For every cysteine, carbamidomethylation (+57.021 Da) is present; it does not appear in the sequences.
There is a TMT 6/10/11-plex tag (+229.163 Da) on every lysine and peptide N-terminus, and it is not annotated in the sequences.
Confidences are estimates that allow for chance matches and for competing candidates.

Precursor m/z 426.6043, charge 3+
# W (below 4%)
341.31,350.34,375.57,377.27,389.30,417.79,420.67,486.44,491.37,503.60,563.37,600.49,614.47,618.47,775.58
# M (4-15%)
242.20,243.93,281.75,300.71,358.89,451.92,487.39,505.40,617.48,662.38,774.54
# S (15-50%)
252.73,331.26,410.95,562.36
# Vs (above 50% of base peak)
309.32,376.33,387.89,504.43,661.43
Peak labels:
661.43,b4
504.43,y2
387.89,b5^2
309.32,y3^2
376.33,y1
331.26,b4^2
562.36,b3
252.73,y2^2
774.54,b5
662.38,b4+i
617.48,y3
451.92,b6^2
487.39,y2-NH3
505.40,y2+i
358.89,y4^2
281.75,b3^2
377.27,y1+i
420.67,parent-H2O^3
600.49,y3-NH3
491.37,b2
775.58,b5+i
563.37,b3+i
618.47,y3+i
Candidate: NFAVLQK
Posterior probability: 99%
Modifications: only the fixed ones | Chemical formula: C54[13C]8H102N12[15N]2O14 | Monoisotopic mass: 1276.7909 Da | Mass error: +0.1 ppm | Intensity explained: 86% | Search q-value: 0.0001 | Taxon: Homo sapiens | Neutral mass: 1276.791 Da | Residues the ladder does not order: N1-F2

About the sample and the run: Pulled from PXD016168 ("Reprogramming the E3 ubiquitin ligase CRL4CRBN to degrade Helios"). In terms of species, the sample is from Homo sapiens. The digestion used trypsin. Instrument and fragmentation method: Orbitrap Fusion Lumos, CID. Low-resolution MS/MS; allow 0.5 m/z on fragment masses.